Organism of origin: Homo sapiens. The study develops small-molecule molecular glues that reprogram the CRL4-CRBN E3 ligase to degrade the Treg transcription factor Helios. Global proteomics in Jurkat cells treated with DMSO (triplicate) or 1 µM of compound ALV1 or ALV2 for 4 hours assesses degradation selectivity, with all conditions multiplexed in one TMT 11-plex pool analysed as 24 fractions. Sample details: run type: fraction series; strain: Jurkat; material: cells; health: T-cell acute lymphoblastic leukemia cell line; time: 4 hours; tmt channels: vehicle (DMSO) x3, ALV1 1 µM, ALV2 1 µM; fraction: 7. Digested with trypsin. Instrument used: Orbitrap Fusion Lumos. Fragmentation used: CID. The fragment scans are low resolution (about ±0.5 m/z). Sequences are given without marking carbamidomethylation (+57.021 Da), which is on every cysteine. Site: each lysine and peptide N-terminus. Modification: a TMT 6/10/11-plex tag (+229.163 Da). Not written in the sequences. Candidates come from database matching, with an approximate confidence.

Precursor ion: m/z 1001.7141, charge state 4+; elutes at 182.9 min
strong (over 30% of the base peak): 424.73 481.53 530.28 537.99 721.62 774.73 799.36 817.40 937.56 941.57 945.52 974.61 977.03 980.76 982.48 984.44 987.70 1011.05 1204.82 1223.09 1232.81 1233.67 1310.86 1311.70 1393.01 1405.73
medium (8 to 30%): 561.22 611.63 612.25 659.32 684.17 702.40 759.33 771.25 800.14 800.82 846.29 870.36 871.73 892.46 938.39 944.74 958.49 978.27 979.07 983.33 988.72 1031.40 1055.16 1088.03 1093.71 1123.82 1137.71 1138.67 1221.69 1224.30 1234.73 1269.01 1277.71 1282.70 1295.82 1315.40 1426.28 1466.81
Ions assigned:
530.28: y4+
659.32: y5+
1123.82: y20++
1232.81: y22++
1310.86: y24++
424.73: b5++
481.53: b6++
537.99: b7++
1221.69: b8+
611.63: b8++
721.62: b10++
771.25: b11++
799.36: b12++
Best candidate: SSCHFLLFYGVGCDIPSSGNTSQMSMDHEELLR
Chance of being right: 90%
Mods: only the fixed ones; Theoretical neutral mass: 4002.8212 Da; Precursor error: +1.5 ppm; Explained intensity: 22%; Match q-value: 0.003; Protein's organism: Homo sapiens; Precursor neutral mass: 4002.827 Da; Order not fixed by the main ion series: S1-F5, D14-H28, E30-R33